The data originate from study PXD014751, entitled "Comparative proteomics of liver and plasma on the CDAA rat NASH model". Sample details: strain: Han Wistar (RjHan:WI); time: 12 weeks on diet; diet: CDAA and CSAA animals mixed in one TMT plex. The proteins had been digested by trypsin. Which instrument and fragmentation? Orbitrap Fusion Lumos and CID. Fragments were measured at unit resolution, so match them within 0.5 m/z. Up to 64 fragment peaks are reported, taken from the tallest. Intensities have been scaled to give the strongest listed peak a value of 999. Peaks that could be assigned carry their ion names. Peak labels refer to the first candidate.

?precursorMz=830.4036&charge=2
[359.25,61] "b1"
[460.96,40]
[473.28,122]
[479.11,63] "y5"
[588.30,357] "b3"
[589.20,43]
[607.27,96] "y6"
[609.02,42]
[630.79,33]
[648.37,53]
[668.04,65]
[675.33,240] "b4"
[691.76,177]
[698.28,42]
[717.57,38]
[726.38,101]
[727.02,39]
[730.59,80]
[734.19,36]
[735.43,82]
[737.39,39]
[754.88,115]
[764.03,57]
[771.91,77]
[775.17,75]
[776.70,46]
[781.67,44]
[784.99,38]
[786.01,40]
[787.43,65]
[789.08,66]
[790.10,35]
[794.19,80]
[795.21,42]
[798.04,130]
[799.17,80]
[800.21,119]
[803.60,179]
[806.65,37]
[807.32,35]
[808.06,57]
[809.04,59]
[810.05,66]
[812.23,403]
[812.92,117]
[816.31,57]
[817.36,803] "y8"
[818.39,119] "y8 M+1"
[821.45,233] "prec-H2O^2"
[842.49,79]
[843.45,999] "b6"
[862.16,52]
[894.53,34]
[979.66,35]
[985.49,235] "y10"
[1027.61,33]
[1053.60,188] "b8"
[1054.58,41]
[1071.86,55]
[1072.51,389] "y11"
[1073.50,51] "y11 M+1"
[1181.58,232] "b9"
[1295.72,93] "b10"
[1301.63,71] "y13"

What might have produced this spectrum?
1. (+229.16)-ETQSPAPLQNSSGD (99%)